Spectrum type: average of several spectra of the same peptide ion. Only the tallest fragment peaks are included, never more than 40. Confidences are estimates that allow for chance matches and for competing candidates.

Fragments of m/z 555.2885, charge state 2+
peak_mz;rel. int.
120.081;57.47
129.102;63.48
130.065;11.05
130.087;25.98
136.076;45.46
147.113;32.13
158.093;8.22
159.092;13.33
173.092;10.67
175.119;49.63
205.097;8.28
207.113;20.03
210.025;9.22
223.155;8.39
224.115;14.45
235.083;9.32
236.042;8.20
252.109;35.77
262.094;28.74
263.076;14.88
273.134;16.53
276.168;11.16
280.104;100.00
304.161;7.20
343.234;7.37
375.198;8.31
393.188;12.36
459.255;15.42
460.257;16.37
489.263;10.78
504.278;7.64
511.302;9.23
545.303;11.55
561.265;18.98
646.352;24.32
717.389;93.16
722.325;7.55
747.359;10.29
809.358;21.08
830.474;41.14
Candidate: [+27.9949]-NHIATLQER, probability 0.99
Modified residues: formylation on the N-terminus; Elemental formula: C46H76N16O16; Calculated monoisotopic mass: 1108.5625 Da; Matched intensity: 47%; Backbone bonds with an ion: 6 of 8; Protein: Xaa-Pro dipeptidase (pepQ, P21165)
Labelled peaks:
158.093 y1-17
173.092 int. AT
175.119 y1
252.109 a2
262.094 b2-18
263.076 b2-17
280.104 b2
304.161 y2
393.188 b3
545.303 y4
646.352 y5
717.389 y6
830.474 y7

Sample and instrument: This sample is of Escherichia coli origin. The method of fragmentation was HCD.